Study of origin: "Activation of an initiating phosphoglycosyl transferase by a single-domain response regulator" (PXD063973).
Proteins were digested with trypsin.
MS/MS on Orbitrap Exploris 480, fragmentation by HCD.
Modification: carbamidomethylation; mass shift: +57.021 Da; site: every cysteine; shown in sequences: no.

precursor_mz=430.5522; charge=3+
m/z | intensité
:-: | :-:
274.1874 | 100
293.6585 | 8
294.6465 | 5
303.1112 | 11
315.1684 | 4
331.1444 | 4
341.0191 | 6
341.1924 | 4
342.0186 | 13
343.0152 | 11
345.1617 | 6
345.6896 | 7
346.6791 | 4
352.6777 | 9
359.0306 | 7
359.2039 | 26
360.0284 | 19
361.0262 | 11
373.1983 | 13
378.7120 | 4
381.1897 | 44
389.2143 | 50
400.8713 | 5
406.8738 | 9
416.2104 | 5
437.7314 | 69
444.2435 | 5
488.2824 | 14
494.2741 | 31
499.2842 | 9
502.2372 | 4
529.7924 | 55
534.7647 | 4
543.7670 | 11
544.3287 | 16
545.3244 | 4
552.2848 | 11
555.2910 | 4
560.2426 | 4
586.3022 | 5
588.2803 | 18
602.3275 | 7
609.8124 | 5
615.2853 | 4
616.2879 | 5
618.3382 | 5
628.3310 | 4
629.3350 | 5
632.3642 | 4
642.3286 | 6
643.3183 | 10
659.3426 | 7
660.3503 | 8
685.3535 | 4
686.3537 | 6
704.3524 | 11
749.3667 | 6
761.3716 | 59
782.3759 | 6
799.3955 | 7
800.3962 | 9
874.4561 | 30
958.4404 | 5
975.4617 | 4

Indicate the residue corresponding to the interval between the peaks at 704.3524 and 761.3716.
Peak-to-peak difference 57.0192; matches glycine (G), residue mass 57.0215.

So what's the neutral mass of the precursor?
By the relation M = (m/z − 1.00728) × 3, M is 1288.635 Da.

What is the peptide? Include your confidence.
ACAIIGCGKPSR
How sure: confident, 99%
Other candidates: none

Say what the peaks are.
b3	303.1112
int. IGC	331.1444
y3-H2O	341.1924
int. CAI	345.1617
y6(2+)	352.6777
y3	359.2039
y7(2+)	381.1897
y11(3+)	406.8738
y8(2+)	437.7314
y9(2+)	494.2741
y10(2+)	529.7924
b6	586.3022
y11(2+)	609.8124
y6	704.3524
y7	761.3716
y8	874.4561
Likely co-fragmented peptide: ALKDAEGNVDVR [z=3] - y2 274.1874, y3 389.2143, y4 488.2824, b5 499.2842, y5 602.3275, b6 628.3310, y6 659.3426, b7 685.3535, b8 799.3955